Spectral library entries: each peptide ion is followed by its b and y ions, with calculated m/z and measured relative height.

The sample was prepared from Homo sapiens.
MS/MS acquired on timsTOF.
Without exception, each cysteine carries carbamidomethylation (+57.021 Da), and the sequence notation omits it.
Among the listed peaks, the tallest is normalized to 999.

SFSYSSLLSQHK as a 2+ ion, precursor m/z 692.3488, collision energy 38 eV
284.172 71 y2
412.230 270 y3
499.262 270 y4
612.346 626 y5
725.430 301 y6
812.462 389 y7
899.495 357 y8
1062.558 999 y9
1149.590 159 y10

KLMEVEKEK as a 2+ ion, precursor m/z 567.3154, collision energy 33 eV
404.250 320 y3
502.269 570 b4
533.293 351 y4
601.338 281 b5
632.361 702 y5
730.380 406 b6
761.404 382 y6
858.475 398 b7
892.444 999 y7
987.518 242 b8
1005.529 484 y8

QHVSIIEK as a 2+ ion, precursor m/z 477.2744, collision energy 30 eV
266.125 668 b2
276.155 299 y2
365.193 922 b3
389.239 560 y3
502.324 388 y4
565.309 706 b5
589.356 948 y5
678.393 999 b6
688.424 751 y6
807.436 445 b7
825.483 452 y7

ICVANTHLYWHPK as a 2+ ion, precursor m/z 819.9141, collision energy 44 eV
244.166 338 y2
274.122 374 b2
373.190 999 b3
381.224 210 y3
444.228 225 b4
567.304 241 y4
730.367 318 y5
796.377 451 b7
843.451 56 y6
909.461 410 b8
980.510 256 y7
1072.524 225 b9
1081.558 338 y8
1195.601 108 y9
1266.638 456 y10
1365.706 405 y11
1395.663 230 b11

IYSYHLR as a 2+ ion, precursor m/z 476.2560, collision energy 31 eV
288.203 313 y2
425.262 332 y3
588.325 339 y4
675.357 999 y5
838.421 294 y6

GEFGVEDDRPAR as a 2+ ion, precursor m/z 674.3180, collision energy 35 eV
334.140 462 b3
343.209 265 y3
391.161 714 b4
490.230 190 b5
499.310 646 y4
614.337 999 y5

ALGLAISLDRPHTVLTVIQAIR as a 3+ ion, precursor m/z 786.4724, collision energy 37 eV
355.234 401 b4
426.271 427 b5
539.355 323 b6
600.383 229 y5
622.859 333 b12 2+
626.387 291 b7
673.383 479 b13 2+
699.451 260 y6
722.917 458 b14 2+
752.460 385 y13 2+
779.459 390 b15 2+
800.499 364 y7
866.515 302 y15 2+
910.031 999 y16 2+
966.573 328 y17 2+
1002.092 510 y18 2+
1010.599 677 b10
1058.634 364 y19 2+
1087.144 827 y20 2+
1347.811 265 y12

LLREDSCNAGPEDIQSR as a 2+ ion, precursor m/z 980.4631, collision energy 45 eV
503.294 999 y4
627.346 117 b5
714.378 558 b6
747.363 493 y6
972.474 350 y9
1333.580 260 y12
1342.606 117 b12
1457.633 454 b13

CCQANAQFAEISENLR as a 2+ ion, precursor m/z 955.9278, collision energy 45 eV
402.246 439 y3
449.127 674 b3
520.164 471 b4
531.289 609 y4
618.321 999 y5
634.207 366 b5
705.244 560 b6
731.405 235 y6
833.303 707 b7
860.447 959 y7
931.484 276 y8
1051.408 73 b9
1078.553 171 y9

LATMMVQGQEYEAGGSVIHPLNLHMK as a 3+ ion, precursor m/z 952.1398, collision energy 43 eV
278.153 641 y2
286.176 310 b3
415.212 372 y3
417.217 407 b4
495.271 840 y8 2+
548.257 999 b5
642.339 737 y5
647.326 462 b6
701.885 551 y13 2+
737.403 565 y14 2+
775.384 289 b7
801.925 448 y15 2+
832.406 62 b8
852.476 544 y7
947.978 214 y17 2+
960.464 310 b9
989.535 138 y8
1012.007 572 y18 2+
1040.518 675 y19 2+
1104.547 586 y20 2+
1107.040 365 b21 2+
1154.081 393 y21 2+
1220.604 434 b23 2+